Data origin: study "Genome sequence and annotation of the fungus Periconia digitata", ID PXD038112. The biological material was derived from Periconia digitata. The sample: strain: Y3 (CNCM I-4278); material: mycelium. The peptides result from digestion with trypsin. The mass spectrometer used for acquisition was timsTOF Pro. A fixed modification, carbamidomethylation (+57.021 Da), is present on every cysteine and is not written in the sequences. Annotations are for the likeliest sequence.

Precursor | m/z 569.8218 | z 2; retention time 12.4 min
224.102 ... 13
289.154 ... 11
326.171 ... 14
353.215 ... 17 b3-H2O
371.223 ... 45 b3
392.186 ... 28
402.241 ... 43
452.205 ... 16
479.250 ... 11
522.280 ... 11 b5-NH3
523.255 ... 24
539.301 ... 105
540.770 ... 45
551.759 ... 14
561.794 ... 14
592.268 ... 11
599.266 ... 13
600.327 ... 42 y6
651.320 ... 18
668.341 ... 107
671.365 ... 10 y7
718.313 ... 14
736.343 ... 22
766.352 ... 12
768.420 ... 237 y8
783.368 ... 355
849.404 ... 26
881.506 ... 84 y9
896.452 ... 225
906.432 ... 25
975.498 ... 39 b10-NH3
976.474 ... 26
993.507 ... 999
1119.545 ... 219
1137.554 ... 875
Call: EKLPAPAADVK
Assignment confidence: very likely
Mass error: -9.1 ppm
Explained intensity: 13%
Bond coverage: 4 of 10
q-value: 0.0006
Protein's organism: Periconia digitata
Observed mass: 1137.629 Da